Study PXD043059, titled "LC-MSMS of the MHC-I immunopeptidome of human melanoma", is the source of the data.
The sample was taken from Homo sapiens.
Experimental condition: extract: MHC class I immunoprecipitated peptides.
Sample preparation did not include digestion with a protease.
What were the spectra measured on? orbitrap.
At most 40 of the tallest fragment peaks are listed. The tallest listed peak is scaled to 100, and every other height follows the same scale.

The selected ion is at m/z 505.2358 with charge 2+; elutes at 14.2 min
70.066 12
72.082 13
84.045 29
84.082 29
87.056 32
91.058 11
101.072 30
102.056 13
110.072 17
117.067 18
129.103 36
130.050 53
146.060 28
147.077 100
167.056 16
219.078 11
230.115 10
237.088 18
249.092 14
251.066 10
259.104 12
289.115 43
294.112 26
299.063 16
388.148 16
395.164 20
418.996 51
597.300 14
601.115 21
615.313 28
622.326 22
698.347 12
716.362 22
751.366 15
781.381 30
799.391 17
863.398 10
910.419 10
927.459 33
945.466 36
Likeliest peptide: SGNEKVTM[Oxidation]Q
Confidence: 0.99
Lower-ranked matches: n/a
Chemical formula: C39H68N12O17S
Calculated monoisotopic mass: 1008.4546 Da
Matched intensity: 55%
Bonds covered: 5 of 8
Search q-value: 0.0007
Neutral mass: 1008.457 Da
What each peak is: 72.082 is immonium V, 84.045 is immonium E-18, 84.082 is immonium K-17, 87.056 is immonium N, 101.072 is immonium Q, 102.056 is immonium E, 117.067 is a2, 130.050 is y1-17, 147.077 is y1, 230.115 is y2-64, 259.104 is b3, 294.112 is y2, 388.148 is b4, 395.164 is y3, 597.300 is b6-18, 615.313 is b6, 622.326 is y5, 698.347 is b7-18, 716.362 is b7, 751.366 is y6, 863.398 is b8